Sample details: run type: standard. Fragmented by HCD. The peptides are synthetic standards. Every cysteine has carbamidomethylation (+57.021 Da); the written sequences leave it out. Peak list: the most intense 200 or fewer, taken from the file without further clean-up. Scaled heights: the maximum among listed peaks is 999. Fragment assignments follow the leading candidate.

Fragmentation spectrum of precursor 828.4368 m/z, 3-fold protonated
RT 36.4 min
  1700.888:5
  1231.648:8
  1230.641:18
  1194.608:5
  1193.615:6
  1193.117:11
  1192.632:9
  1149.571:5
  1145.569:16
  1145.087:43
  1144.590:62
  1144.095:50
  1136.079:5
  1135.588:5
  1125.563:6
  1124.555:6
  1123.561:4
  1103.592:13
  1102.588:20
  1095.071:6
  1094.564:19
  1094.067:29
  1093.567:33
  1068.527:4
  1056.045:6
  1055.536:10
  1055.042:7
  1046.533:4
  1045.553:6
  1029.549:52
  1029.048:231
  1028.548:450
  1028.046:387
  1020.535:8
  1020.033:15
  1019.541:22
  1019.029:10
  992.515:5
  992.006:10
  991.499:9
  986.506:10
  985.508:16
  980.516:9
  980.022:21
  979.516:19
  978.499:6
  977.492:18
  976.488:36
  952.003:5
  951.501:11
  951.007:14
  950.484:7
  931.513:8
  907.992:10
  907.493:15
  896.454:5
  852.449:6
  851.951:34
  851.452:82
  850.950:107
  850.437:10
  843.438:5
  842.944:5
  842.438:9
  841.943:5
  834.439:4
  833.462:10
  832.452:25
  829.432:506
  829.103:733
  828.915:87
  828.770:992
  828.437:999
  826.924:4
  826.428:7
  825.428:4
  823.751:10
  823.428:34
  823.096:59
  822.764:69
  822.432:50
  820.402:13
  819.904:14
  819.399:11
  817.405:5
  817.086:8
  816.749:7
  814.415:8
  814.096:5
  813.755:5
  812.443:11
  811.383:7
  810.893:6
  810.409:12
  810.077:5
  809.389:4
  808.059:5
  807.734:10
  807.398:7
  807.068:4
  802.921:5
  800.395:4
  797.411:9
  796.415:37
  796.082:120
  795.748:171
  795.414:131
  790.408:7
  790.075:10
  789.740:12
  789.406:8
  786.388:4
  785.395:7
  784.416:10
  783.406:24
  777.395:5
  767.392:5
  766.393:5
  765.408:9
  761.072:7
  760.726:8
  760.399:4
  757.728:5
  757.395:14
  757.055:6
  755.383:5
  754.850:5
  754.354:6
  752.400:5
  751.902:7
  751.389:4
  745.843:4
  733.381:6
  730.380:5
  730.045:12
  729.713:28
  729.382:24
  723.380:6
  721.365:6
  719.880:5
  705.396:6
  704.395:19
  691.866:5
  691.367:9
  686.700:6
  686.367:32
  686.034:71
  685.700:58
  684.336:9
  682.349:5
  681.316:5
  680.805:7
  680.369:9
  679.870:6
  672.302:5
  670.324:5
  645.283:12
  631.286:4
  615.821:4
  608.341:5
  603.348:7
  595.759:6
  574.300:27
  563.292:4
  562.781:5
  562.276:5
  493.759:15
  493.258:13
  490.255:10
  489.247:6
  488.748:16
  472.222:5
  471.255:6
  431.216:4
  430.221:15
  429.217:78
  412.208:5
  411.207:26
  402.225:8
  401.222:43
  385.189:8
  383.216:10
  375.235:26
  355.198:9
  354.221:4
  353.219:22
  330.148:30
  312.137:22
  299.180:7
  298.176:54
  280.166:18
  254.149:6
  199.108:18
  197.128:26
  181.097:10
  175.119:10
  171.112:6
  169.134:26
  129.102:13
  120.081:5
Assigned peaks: 169.134 a2 | 171.112 int. PT-CO | 175.119 y1 | 181.097 int. PT-H2O | 197.128 b2 | 199.108 int. PT | 280.166 b3-H2O | 298.176 b3 | 299.180 b3 M+1 | 312.137 int. PTM-H2O | 330.148 int. PTM | 355.198 int. PGSL | 375.235 y3 | 401.222 a4 | 402.225 a4 M+1 | 411.207 b4-H2O | 412.208 b4-H2O M+1 | 429.217 b4 | 430.221 b4 M+1 | 471.255 int. PTGSK | 490.255 y4 | 603.348 y5 | 615.821 y11^2 | 670.324 b7 | 679.870 y12^2 | 680.369 y12^2 M+1 | 682.349 b14-H2O^2 | 691.367 b14^2 | 691.866 b14^2 M+1 | 704.395 y6 | 705.396 y6 M+1 | 719.880 b15^2 | 723.380 y13^2 | 729.382 y21^3 | 729.713 y21^3 M+1 | 730.045 y21^3 M+2 | 730.380 y21^3 M+3 | 751.902 y14^2 | 752.400 y14^2 M+1 | 765.408 b8-H2O | 783.406 b8 | 784.416 b8 M+1 | 795.414 y23^3 | 795.748 y23^3 M+1 | 796.082 y23^3 M+2 | 796.415 y23^3 M+3 | 822.432 p-H2O^3 | 822.764 p-H2O^3 M+1 | 823.096 p-H2O^3 M+2 | 823.428 p-H2O^3 M+3 | 826.428 b17^2 | 826.924 b17^2 M+1 | 828.437 p^3 | 828.770 p^3 M+1 | 829.103 p^3 M+2 | 829.432 p^3 M+3 | 832.452 y7 | 833.462 y7 M+1 | 841.943 y16-H2O^2 | 842.438 y16-NH3^2 | 842.944 y16-NH3^2 M+1 | 843.438 y16-NH3^2 M+2 | 850.950 y16^2 | 851.452 y16^2 M+1 | 851.951 y16^2 M+2 | 852.449 y16^2 M+3 | 907.493 y17^2 | 907.992 y17^2 M+1 | 931.513 y8 | 951.007 y18^2 | 951.501 y18^2 M+1 | 952.003 y18^2 M+2 | 979.516 y19^2 | 980.022 y19^2 M+1 | 980.516 y19^2 M+2 | 1019.029 y20-H2O^2 | 1019.541 y20-NH3^2 | 1028.046 y20^2 | 1028.548 y20^2 M+1 | 1029.048 y20^2 M+2 | 1029.549 y20^2 M+3 | 1045.553 y9 | 1046.533 b21-NH3^2 | 1055.042 b21^2 | 1055.536 b21^2 M+1 | 1056.045 b21^2 M+2 | 1093.567 y21^2 | 1094.067 y21^2 M+1 | 1094.564 y21^2 M+2 | 1095.071 y21^2 M+3 | 1102.588 y10 | 1103.592 y10 M+1 | 1135.588 y22-NH3^2 | 1144.095 y22^2 | 1144.590 y22^2 M+1 | 1145.087 y22^2 M+2 | 1192.632 y23^2 | 1230.641 y11 | 1231.648 y11 M+1 | 1700.888 y16
Best match: VPTMPGSLPTGSKQGNVQTLDSIR
Confidence in the match: 0.99
PTMs: none; Order not shown by the fragments: P9-T10, S22-I23